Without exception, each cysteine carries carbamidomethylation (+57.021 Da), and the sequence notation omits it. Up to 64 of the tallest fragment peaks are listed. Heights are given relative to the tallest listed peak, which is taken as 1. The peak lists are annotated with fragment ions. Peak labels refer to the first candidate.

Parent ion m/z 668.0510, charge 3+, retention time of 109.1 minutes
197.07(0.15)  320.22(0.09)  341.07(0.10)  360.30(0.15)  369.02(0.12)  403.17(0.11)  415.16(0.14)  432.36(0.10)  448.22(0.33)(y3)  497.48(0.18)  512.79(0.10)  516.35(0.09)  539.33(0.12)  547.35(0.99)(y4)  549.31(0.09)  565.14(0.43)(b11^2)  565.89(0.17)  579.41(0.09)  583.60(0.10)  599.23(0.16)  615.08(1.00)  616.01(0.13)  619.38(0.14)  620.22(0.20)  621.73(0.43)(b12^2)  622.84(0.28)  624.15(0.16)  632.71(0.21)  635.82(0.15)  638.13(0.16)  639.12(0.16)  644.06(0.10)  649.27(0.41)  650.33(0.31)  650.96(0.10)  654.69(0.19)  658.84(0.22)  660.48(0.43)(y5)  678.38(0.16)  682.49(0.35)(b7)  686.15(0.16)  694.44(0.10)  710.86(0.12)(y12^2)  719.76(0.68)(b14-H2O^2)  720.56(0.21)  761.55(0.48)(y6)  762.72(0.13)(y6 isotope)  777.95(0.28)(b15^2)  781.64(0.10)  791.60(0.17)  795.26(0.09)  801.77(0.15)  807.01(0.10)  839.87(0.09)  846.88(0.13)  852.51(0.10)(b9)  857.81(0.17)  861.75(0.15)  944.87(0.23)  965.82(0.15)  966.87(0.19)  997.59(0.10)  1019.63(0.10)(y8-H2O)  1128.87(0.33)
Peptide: LPDVTGVVALYLTLVCIR (prob. 99%)
Mods: only the fixed ones
Elemental formula: C92H156N22O25S
Calculated monoisotopic mass: 2001.1333 Da
Error: -1.0 ppm
Explained intensity: 36%
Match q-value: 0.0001
Source protein: Uncharacterized protein (Tb11.47.0024, Q387C7)
Residues: 314-331
Taxon: Trypanosoma brucei
Order not shown by the fragments: L1-G6, V8-A9, L10-Y11, C16-R18

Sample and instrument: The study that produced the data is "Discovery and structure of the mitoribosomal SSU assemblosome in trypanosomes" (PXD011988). Sample from Trypanosoma brucei brucei TREU927. Sample conditions: strain: TREU927; material: affinity-purified mitoribosomal small subunit assembly intermediate. Proteins were digested with trypsin. What were the spectra measured on? LTQ Orbitrap Elite. Low-resolution MS/MS; allow 0.5 m/z on fragment masses.